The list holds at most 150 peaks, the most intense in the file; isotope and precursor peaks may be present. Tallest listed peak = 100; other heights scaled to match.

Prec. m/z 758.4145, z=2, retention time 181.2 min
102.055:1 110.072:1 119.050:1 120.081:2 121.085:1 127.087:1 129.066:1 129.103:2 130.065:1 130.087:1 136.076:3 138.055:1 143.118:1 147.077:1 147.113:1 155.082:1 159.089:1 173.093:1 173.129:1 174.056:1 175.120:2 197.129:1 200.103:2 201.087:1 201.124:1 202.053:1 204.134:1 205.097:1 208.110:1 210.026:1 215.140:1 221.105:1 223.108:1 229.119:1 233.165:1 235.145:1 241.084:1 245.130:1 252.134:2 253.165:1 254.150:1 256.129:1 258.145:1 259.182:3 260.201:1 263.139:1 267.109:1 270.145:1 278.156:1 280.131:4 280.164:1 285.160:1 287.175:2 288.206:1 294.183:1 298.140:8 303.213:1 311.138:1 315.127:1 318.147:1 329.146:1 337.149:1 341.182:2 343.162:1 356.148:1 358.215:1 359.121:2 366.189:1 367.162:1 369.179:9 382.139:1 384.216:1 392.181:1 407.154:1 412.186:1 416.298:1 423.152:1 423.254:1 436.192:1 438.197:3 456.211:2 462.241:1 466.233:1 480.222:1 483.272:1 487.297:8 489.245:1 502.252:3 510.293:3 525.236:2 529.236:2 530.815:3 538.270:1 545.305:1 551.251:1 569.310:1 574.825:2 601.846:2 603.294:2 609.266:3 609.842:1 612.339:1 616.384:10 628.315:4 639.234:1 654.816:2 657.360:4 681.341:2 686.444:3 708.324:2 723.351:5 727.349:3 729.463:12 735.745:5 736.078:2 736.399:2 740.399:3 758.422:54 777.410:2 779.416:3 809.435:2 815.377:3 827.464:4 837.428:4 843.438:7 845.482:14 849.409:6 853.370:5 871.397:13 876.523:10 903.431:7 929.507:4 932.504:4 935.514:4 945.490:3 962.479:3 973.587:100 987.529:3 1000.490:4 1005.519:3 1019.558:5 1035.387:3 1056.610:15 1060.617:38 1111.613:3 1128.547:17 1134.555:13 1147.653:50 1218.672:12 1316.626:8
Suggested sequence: [-17.0265]-QSVASSPFLEALRK (99%)
Formula: C68H110N18O21
Calculated mass: 1514.8093 Da
Share of listed intensity explained: 47%
Bonds covered: 10 of 13
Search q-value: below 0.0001
Source protein: Heat shock protein 90 (BN1205_082150, A0A0F7V6Y1)
Order not fixed by the main ion series: Q1-V3, E10-A11
Fragment matches: 973.587 [y8], 1147.653 [y10], 1060.617 [y9], 1218.672 [y11], 729.463 [y6], 876.523 [y7], 616.384 [y5], 369.179 [b4], 298.140 [b3], 487.297 [y8(2+)], 280.131 [b3-18], 438.197 [b5-18], 530.815 [y9(2+)], 341.182 [a4], 120.081 [immonium F], 525.236 [b6-18], 129.103 [y1-18], 456.211 [b5], 147.113 [y1], 609.842 [y11(2+)], 270.145 [a3], 358.215 [int(PFL)], 245.130 [int(PF)], 258.145 [int(SVA)], 303.213 [y2], 130.087 [y1-17], 416.298 [y3], 343.162 [int(ASSP)], 201.087 [int(EA)], 173.093 [int(EA-28)], 102.055 [immonium E], 121.085 [immonium F 13C]
Further peaks fit a co-eluting peptide: AQEENTWFSYLK [z=2] - 200.103 [b2], 329.146 [b3], 510.293 [y4], 657.360 [y5], 843.438 [y6], 1316.626 [y10]

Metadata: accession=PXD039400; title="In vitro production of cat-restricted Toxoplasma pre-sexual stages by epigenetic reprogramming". Organisms in this study: Homo sapiens and Toxoplasma gondii RH. The sample: strain: RH AP2XII-1 mAID / AP2XI-2 mAID; material: infected human foreskin fibroblast cells; genotype: AP2XII-1 and AP2XI-2 conditional double knockdown (auxin-inducible degron); treatment: indole-3-acetic acid (AP2 depletion); time: 48 h; medium: DMEM with 10% fetal bovine serum. Proteins were proteolysed with trypsin. Instrument = Q Exactive HF.